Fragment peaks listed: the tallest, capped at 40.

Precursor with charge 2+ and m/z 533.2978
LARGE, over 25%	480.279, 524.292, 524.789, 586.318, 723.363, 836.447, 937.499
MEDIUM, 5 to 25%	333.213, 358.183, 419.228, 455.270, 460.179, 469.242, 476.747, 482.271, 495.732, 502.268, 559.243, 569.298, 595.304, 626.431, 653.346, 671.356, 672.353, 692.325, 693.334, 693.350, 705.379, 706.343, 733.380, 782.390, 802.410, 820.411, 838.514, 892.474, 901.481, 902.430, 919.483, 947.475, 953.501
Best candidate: KTLQDFSVK [secure, 99%]
Mods: none
Formula: C48H80N12O15
Calculated monoisotopic mass: 1064.5866 Da
Intensity explained: 71%
Measured neutral mass: 1064.581 Da
Fragment assignments: 333.21 y3+ | 358.18 b6-H2O++ | 469.24 y8++ | 480.28 y4+ | 524.29 precursor-H2O++ | 524.79 precursor-NH3++ | 569.30 b5-NH3+ | 586.32 b5+ | 595.30 y5+ | 706.34 y6-NH3+ | 723.36 y6+ | 733.38 b6+ | 802.41 b7-H2O+ | 820.41 b7+ | 836.45 y7+ | 901.48 b8-H2O+ | 919.48 b8+ | 937.50 y8+

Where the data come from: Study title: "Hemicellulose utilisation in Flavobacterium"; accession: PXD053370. Sample organism: Flavobacterium sp. F52. Recorded for this sample: strain: DSM2064 (UW101); material: whole cells; medium: minimal A medium with glucose. The peptides come from proteins digested with trypsin. Analysis was carried out on Orbitrap Fusion.